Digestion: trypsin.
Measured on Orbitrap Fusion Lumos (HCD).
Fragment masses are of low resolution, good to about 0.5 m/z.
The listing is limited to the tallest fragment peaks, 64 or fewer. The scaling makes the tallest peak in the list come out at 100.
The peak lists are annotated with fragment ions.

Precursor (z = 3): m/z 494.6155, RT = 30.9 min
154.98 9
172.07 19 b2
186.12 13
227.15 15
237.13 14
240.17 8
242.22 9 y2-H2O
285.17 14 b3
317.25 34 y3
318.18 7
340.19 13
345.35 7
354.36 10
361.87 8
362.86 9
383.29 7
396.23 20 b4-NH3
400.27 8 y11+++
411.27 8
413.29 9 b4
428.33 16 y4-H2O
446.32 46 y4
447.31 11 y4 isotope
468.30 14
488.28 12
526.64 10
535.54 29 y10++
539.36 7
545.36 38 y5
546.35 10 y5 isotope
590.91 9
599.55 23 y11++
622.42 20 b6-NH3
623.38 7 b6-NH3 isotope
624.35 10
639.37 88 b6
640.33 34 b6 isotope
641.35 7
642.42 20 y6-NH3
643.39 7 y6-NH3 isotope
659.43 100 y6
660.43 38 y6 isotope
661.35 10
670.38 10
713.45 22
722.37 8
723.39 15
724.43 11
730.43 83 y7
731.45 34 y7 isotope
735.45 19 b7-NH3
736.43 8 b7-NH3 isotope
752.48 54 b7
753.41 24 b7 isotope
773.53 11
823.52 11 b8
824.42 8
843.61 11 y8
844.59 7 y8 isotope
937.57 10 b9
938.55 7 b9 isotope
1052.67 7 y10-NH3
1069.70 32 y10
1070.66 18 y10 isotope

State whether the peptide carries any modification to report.
Nope.

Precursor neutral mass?
1480.825 Da = 3 × (m/z − 1.00728).

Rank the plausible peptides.
GNLKPEIANVEGLK [firm]